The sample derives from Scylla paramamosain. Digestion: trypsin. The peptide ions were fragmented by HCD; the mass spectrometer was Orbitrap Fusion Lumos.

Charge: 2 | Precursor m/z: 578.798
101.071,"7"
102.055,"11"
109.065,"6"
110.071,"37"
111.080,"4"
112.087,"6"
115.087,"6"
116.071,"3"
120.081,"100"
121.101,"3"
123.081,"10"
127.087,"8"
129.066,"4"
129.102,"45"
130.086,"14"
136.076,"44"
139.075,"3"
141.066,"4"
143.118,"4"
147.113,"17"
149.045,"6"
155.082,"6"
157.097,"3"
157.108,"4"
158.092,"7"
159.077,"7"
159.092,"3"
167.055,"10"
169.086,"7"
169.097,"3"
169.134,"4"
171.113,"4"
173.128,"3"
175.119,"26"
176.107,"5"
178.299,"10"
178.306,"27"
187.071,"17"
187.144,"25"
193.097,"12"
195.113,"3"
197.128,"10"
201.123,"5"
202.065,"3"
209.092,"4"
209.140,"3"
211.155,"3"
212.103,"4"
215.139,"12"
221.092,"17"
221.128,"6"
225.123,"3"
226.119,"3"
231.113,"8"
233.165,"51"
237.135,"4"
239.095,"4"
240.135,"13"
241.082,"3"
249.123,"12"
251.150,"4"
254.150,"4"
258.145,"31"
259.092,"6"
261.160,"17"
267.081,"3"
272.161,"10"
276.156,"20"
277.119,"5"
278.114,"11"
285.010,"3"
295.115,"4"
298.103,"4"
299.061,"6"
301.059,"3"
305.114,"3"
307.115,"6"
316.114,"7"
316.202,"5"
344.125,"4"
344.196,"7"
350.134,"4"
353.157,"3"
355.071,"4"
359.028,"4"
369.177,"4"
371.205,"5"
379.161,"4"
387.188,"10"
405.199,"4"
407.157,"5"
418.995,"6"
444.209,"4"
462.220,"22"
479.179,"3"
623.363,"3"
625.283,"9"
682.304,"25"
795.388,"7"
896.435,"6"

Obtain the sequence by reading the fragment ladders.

The precursor m/z of 578.798 at charge 2+ translates to a neutral mass of 1155.581 Da.

y ladder as read from the C-terminus, with water plus a proton (19.018) as the base:
y1 147.113: +128.095 = K
y2 276.156: +129.043 = E
y3 405.199: +129.043 = E
y4 462.220: +57.021 = G
y5 625.283: +163.063 = Y
y6 682.304: +57.021 = G
y7 795.388: +113.084 = L/I
y8 896.435: +101.047 = T
The last y ion falls 260.15 short of MH+, which corresponds to possibly F + L/I (order not shown)

These singly charged ions give only part of the sequence: <gap 260.15>TLGYGEEK. L stands for leucine or isoleucine, which have the same mass.

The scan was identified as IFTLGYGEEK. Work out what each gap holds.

Gap 260.15 -> IF (260.152)
The peptide's calculated mass is 1155.581 Da.

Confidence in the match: 0.99
Matched peaks: {"147.113": "y1+", "276.156": "y2+", "405.199": "y3+", "462.220": "y4+", "625.283": "y5+", "682.304": "y6+", "795.388": "y7+", "896.435": "y8+", "261.160": "b2+", "129.102": "y1-H2O+", "130.086": "y1-NH3+", "258.145": "y2-H2O+", "387.188": "y3-H2O+", "444.209": "y4-H2O+", "344.196": "b3-H2O+", "233.165": "a2+", "254.150": "internal-TLG-H2O", "272.161": "internal-TLG", "278.114": "internal-GYG", "298.103": "internal-GEE-H2O", "316.114": "internal-GEE", "350.134": "internal-YGE", "407.157": "internal-GYGE", "479.179": "internal-YGEE", "102.055": "immonium E", "120.081": "immonium F", "136.076": "immonium Y"}